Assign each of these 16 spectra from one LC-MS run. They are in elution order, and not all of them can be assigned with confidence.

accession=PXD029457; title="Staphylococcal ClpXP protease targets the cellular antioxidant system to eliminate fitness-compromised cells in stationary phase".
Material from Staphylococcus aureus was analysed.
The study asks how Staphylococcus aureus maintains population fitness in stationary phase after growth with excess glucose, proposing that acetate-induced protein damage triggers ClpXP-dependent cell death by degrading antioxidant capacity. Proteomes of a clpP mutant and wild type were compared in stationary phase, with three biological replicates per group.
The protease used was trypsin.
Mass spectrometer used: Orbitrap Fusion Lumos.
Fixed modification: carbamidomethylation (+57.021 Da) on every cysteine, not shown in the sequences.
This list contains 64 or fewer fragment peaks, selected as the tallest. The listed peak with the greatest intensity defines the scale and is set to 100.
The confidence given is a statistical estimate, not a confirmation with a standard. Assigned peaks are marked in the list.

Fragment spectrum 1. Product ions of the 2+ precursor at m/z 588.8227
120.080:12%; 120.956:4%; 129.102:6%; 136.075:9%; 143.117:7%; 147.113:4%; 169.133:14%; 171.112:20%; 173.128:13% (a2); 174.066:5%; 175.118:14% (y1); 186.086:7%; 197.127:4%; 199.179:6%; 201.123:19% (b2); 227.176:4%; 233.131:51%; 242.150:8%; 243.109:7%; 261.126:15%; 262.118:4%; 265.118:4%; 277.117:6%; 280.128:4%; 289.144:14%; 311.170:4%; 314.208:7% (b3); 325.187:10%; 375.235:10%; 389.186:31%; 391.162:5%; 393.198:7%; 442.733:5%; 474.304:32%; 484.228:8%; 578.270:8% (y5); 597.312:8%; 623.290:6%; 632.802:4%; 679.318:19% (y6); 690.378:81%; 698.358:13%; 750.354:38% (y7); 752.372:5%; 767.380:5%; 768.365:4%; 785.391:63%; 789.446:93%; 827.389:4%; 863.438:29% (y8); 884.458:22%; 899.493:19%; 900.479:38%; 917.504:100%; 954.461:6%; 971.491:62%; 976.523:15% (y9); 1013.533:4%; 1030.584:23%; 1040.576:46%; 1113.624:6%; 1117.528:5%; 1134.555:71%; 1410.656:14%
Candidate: TVIIATGAGW(+31.99)R - 0.35

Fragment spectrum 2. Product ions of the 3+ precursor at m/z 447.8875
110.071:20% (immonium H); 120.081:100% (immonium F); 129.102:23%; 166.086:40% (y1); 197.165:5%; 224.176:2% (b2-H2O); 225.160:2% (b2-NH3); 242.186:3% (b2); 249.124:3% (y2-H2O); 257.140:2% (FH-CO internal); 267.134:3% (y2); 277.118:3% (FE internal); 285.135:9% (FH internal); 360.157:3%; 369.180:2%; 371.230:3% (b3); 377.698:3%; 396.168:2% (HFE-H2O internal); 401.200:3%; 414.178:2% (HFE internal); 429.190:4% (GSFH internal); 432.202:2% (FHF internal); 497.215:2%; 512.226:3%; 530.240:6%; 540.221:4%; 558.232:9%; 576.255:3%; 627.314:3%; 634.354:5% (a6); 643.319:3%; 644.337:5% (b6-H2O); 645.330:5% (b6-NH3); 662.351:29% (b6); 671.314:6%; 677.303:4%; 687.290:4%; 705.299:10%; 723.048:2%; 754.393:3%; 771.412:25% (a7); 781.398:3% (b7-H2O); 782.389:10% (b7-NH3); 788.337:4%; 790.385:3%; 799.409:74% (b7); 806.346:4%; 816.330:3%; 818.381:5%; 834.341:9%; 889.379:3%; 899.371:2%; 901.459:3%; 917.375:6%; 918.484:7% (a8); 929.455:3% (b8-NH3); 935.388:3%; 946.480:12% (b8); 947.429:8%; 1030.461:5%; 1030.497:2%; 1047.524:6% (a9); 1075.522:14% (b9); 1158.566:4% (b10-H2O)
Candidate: KLEGSFHFETF - 0.99
Modified residues: none; Mass error: +0.4 ppm; Bonds covered: 7 of 10

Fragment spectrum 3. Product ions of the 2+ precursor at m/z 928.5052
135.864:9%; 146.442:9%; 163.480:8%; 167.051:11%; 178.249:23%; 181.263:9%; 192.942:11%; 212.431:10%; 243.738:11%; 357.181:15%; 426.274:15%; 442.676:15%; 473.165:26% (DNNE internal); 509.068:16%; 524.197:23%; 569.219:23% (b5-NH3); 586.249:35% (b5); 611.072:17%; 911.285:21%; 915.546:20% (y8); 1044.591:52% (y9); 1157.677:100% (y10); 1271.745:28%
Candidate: LDNNEIIEAK(+42.01)VTEVVK - 0.30; else LDNNEIIEAKVTEVVK(+42.01) - 0.10
The fragments leave the site open.

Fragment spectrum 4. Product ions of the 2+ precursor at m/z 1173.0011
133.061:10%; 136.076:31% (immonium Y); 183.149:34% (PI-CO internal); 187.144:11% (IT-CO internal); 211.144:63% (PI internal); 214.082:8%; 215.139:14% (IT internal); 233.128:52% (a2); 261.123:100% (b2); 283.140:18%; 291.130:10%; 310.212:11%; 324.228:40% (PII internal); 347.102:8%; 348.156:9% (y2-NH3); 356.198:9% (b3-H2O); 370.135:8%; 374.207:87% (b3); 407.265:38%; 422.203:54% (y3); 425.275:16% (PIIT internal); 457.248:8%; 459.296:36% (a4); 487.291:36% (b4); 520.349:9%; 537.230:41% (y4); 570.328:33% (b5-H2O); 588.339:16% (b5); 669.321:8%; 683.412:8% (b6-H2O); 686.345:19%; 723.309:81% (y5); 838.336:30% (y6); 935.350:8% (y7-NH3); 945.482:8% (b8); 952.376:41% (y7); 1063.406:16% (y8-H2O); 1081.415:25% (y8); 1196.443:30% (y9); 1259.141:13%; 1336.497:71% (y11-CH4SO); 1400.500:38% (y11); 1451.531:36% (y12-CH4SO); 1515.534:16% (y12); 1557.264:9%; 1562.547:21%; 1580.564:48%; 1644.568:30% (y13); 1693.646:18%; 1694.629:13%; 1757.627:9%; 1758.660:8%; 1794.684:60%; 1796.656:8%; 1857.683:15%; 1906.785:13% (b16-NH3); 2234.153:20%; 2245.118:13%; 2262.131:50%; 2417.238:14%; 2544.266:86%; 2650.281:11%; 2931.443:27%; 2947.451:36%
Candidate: YPIITIEDGM(+15.99)DENDWDGW(+31.99)K - 0.90
Modified residues: oxidation on M10 and dioxidation on W18; Mass error: +1.5 ppm; Bonds covered: 14 of 18

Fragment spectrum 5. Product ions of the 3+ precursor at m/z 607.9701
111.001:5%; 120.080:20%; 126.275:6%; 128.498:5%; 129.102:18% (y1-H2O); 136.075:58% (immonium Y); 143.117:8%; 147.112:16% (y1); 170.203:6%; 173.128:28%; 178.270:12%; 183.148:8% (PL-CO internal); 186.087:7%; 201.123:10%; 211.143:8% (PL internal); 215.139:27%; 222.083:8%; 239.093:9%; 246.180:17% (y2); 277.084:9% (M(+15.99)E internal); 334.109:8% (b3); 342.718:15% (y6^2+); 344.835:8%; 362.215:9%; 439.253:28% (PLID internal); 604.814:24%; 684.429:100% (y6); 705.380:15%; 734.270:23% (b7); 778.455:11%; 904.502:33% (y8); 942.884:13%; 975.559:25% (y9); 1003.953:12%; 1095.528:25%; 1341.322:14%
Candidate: DAM(+15.99)EN(+0.98)GVLAGYPLIDVK - 0.80

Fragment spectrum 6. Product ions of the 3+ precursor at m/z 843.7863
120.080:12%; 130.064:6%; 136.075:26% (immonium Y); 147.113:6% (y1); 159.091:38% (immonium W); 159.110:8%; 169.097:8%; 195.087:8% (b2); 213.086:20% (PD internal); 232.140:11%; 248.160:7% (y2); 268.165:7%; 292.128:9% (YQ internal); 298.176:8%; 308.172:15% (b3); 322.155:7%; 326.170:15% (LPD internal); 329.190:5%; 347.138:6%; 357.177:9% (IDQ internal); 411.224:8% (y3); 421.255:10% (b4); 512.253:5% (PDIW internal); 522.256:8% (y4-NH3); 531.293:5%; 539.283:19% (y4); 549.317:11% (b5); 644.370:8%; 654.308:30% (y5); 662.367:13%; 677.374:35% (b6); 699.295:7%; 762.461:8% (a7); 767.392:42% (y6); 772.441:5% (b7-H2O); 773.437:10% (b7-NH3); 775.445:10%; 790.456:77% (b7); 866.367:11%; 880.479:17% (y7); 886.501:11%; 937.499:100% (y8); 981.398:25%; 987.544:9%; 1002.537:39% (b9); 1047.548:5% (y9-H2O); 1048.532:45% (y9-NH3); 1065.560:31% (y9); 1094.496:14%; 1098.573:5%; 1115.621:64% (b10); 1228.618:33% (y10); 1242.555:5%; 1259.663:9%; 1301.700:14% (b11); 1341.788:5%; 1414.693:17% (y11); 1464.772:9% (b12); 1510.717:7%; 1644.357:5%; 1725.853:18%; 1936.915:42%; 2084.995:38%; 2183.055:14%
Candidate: GHLLQQLPDIWYQGIIDQYTK - 0.90
Modified residues: none; Mass error: +12.1 ppm; Bonds covered: 18 of 20

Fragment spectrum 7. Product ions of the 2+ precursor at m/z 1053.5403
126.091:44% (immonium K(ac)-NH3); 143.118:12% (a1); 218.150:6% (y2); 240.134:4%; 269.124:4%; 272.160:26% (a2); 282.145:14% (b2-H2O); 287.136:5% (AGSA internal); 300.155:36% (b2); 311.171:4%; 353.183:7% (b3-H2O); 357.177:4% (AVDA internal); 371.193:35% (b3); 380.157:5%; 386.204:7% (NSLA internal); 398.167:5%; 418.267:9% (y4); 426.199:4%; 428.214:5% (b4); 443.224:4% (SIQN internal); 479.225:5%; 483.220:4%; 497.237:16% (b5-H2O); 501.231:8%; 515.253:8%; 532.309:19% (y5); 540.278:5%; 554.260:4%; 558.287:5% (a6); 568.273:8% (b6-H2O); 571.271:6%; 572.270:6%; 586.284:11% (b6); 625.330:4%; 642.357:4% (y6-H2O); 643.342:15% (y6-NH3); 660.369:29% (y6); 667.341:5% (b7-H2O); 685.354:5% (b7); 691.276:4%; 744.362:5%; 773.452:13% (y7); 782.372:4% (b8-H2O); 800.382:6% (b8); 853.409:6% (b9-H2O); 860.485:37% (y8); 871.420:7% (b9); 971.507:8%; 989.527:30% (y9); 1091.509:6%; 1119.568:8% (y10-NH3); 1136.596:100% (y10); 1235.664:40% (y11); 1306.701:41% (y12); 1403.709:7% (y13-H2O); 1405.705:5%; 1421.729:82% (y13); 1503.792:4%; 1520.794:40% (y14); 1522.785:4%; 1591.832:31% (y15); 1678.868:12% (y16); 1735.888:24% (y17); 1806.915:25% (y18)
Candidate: K(+42.01)EAGSAVDAVFESIQNSLAK - 0.90
Modified residues: acetylation on K1; Mass error: +0.9 ppm; Bonds covered: 16 of 19; Source protein: DNA-binding protein HU (hup, Q99U17); Protein positions: 19-38

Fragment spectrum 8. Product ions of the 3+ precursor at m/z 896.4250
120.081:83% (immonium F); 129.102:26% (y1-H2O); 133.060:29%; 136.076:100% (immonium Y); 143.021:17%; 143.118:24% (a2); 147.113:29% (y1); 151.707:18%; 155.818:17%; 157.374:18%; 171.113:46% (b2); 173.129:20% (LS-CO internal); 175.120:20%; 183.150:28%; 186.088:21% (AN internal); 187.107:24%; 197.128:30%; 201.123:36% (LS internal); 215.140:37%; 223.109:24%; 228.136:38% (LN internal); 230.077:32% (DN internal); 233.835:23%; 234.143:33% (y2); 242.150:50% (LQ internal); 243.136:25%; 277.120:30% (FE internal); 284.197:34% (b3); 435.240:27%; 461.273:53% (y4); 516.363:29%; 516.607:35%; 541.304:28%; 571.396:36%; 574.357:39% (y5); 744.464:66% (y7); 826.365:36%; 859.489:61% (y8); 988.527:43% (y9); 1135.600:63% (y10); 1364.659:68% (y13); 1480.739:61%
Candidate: GLLQDNMANSYNGGDFEDGLLNLSK picked at isotope +2 - 0.85
Modified residues: none; Bonds covered: 11 of 24

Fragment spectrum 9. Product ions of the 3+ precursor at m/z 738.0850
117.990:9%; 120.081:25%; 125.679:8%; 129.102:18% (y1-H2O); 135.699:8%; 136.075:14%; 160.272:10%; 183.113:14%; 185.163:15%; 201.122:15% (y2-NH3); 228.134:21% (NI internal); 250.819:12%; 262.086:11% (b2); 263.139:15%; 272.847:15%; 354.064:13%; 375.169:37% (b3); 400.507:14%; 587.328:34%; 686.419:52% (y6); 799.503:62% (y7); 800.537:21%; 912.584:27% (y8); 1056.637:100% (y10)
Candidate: M(+15.99)NILVIGAN(+0.98)GGVGSLLVQQLAK - 0.90
Modified residues: oxidation on M1 and deamidation on N9; Mass error: +1.6 ppm; Bonds covered: 6 of 21

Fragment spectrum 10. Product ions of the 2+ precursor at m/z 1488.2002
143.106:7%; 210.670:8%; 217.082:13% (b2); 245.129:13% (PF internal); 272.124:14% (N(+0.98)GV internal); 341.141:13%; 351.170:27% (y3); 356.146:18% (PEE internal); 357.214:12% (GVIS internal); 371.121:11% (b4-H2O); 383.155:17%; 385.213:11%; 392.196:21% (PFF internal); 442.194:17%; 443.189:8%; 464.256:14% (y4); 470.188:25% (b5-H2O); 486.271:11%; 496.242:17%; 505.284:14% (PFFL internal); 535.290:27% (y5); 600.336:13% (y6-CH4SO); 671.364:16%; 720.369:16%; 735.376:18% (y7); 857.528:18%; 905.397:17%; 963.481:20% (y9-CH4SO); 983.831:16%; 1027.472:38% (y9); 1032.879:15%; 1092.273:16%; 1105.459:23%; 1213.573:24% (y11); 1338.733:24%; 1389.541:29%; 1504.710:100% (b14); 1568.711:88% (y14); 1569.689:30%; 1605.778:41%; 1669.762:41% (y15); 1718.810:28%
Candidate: SEN(+0.98)GVISNPFFLTPEESVYEAEALM(+15.99)GK - 0.85
Modified residues: deamidation on N3 and oxidation on M25; Mass error: +2.2 ppm; Bonds covered: 10 of 26; Source protein: Inosine-5'-monophosphate dehydrogenase (guaB, P65169); Protein positions: 91-117

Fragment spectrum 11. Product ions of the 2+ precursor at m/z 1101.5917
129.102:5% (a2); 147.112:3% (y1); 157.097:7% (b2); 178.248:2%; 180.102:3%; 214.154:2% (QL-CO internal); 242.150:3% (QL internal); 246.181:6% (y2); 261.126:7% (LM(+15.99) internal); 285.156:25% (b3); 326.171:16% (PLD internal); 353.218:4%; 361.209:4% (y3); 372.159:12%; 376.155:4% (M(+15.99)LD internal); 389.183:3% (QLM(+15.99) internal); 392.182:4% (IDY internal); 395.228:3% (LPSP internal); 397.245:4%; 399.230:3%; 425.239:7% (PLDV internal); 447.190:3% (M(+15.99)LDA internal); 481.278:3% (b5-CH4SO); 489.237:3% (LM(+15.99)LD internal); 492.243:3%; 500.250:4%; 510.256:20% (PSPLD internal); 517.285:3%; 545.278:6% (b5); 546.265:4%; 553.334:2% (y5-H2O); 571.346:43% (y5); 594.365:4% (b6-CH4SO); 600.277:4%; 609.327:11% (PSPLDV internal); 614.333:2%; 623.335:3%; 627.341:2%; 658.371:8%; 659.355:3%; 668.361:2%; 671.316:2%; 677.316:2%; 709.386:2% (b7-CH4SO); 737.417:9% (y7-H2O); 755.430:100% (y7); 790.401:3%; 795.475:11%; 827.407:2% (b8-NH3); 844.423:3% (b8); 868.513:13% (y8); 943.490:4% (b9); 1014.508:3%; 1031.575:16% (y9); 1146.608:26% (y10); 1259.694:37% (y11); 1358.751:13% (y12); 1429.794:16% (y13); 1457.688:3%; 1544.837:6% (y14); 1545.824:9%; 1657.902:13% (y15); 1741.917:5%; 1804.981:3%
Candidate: GVQLM(+15.99)LDAVIDYLPSPLDVK - 0.99
Modified residues: oxidation on M5; Mass error: +1.6 ppm; Bonds covered: 15 of 19; Source protein: Elongation factor G (fusA, P68790); Protein positions: 266-285

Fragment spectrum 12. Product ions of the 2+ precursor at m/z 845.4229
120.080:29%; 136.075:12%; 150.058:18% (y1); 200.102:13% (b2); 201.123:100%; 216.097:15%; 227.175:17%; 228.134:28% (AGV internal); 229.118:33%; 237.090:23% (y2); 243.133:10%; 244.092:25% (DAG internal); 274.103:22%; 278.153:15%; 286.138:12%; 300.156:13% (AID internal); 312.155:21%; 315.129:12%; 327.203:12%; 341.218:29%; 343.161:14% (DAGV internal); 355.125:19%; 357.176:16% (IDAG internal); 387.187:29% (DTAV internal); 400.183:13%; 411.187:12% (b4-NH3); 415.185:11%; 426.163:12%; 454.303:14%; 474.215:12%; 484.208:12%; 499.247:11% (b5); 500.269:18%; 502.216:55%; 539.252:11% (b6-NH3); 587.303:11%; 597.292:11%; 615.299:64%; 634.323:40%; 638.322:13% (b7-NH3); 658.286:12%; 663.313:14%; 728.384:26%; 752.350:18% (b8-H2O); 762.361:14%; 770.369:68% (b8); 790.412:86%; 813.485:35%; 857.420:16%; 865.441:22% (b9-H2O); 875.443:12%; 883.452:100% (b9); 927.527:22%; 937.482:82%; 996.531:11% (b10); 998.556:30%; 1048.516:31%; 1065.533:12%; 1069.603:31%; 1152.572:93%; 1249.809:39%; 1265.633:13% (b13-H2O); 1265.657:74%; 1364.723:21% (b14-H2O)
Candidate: QAIDAGVDIIDTAVASM - 0.90
Modified residues: none; Mass error: +1.3 ppm; Bonds covered: 7 of 16; Source protein: Pyruvate carboxylase (pycA, A0A0H3JRU9); Protein positions: 755-771

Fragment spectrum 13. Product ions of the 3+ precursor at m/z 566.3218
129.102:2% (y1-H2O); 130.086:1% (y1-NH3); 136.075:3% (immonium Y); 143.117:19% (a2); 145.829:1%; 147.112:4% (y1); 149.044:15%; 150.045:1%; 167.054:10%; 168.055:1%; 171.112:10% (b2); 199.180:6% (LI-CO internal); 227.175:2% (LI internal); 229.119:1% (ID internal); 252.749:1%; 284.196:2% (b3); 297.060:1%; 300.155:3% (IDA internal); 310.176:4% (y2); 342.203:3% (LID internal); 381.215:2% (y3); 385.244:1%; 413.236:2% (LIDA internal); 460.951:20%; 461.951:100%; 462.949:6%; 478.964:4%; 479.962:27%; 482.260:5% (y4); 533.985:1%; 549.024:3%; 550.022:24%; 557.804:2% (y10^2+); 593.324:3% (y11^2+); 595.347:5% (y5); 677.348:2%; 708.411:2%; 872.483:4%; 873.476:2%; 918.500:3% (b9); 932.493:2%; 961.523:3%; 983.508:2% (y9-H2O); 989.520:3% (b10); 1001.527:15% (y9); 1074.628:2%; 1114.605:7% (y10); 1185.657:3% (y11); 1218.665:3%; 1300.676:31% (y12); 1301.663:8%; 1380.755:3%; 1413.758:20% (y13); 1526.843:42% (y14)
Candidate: AVLIDAIEAALITAYK, carrying a sodium ion in place of a proton (+21.982 Da) at an undetermined site - 0.90

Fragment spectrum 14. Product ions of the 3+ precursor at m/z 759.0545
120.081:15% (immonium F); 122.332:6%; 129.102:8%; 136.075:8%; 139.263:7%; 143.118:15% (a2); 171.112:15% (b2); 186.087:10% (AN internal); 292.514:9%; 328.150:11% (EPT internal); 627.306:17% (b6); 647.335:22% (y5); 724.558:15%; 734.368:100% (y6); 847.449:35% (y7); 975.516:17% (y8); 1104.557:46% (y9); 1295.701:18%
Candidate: GLEPTEVANFLEQLSTEIER - 0.90
Modified residues: none; Mass error: +1.6 ppm; Bonds covered: 7 of 19

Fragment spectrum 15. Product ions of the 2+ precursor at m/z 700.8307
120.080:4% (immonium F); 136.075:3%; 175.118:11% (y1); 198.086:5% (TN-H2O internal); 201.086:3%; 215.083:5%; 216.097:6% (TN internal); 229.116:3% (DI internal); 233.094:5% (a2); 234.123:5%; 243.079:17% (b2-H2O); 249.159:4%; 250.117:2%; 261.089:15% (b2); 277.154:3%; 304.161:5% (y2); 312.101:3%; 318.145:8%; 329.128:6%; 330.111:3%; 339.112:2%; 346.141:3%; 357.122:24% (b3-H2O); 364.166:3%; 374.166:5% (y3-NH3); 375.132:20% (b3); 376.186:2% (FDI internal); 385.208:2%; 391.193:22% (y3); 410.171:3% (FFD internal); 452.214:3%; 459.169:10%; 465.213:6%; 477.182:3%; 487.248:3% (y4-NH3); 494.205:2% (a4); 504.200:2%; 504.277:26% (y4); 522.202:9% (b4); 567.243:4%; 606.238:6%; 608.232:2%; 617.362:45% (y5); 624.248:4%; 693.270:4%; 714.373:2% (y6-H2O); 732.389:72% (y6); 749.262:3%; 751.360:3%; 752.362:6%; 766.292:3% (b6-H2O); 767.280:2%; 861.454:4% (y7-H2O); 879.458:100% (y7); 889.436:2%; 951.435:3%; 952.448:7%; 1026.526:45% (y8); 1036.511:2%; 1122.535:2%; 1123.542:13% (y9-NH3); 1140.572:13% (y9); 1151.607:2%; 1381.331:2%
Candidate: (+27.99)-MTNFFDILSER - 0.85
Modified residues: formylation on the N-terminus; Mass error: +1.9 ppm; Bonds covered: 9 of 10

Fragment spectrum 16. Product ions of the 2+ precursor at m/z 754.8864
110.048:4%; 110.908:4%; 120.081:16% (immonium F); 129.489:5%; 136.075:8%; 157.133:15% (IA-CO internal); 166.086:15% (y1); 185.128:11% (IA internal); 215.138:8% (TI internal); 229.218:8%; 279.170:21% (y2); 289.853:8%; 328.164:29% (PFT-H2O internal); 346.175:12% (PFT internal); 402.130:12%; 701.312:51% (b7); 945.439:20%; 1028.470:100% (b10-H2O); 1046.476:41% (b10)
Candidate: VSLNDGDPFTIALF - 0.90
Modified residues: none; Mass error: +1.6 ppm; Bonds covered: 4 of 13